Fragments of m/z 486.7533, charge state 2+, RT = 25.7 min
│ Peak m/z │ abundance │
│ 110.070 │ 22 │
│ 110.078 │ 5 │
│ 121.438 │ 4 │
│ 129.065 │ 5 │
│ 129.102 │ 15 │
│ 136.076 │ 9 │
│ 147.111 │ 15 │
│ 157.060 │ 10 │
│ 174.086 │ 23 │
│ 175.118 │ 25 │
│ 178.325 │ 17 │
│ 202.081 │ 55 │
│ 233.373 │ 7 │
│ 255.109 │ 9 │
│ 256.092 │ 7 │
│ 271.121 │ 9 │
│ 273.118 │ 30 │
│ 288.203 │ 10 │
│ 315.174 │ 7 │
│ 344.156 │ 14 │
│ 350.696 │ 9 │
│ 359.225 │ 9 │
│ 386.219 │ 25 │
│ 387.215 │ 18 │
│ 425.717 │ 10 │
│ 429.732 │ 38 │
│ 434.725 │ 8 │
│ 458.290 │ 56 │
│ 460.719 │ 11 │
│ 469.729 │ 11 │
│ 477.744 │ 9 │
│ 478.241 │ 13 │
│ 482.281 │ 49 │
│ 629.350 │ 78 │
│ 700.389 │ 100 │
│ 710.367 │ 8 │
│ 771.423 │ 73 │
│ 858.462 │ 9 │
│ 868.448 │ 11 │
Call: NSAAFGHLR, probability 99%
PTMs: none; Mass error: -1.7 ppm; Explained intensity: 72%; Cleavages seen: 7 of 8; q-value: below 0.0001; Neutral mass: 971.492 Da; Termini: one end was not made by the enzyme
Assigned peaks: 110.070 H immonium | 174.086 a(2) | 175.118 y(1) | 202.081 b(2) | 255.109 b(3)-H2O | 256.092 b(3)-NH3 | 273.118 b(3) | 288.203 y(2) | 315.174 y(5)^2 | 344.156 b(4) | 350.696 y(6)^2 | 386.219 y(7)^2 | 429.732 y(8)^2 | 477.744 p-H2O^2 | 478.241 p-NH3^2 | 482.281 y(4) | 629.350 y(5) | 700.389 y(6) | 771.423 y(7) | 858.462 y(8)

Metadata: The study covers Yarrowia lipolytica and Rhodotorula toruloides. The sample: strain: IFO0880; material: cells; method: label-free data-dependent acquisition, Orbitrap Fusion Lumos. The peptides come from proteins digested with trypsin. Fragmentation was done with HCD.